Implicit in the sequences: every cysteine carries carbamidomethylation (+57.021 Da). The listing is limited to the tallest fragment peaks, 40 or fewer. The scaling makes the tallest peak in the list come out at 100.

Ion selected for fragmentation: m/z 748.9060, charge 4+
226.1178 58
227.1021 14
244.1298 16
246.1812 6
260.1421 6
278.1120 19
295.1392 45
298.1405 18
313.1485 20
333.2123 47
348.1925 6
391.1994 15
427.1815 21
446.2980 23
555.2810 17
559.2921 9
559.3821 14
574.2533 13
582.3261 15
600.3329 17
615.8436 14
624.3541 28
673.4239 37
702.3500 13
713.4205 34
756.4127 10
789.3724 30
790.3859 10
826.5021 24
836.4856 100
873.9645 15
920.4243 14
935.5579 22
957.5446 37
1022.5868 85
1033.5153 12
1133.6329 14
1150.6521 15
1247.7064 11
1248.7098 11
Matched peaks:
246.1812 → y2 +VK
333.2123 → y3 +S
446.2980 → y4 +L
559.3821 → y5 +L
673.4239 → y6 +N
836.4856 → y7 +Y
935.5579 → y8 +V
1022.5868 → y9 +S
1150.6521 → y10 +Q
1247.7064 → y11 +P
624.3541 → y11 2+
600.3329 → b6
713.4205 → b7 +L
826.5021 → b8 +L
957.5446 → b9 +M
756.4127 → b14 2+
1133.6329 → y10-NH3
615.8436 → y11-NH3 2+
582.3261 → b6-H2O
226.1178 → PQ internal
227.1021 → PE internal
244.1298 → DK internal
260.1421 → MK internal
278.1120 → YN internal
295.1392 → SPQ-H2O internal
298.1405 → PEA internal
313.1485 → SPQ internal
391.1994 → YNL internal
427.1815 → PEAE internal
574.2533 → PEAEF internal
1248.7098 → y11 isotope
Call: AVDKSVLLMKPEAEFSPQSVYNLLSVK
Probability: 0.99
Chemical formula: C136H222N32O41S; Intensity explained: 87%; Bonds covered: 15 of 26; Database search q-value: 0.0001

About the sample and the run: Proteins were digested with trypsin.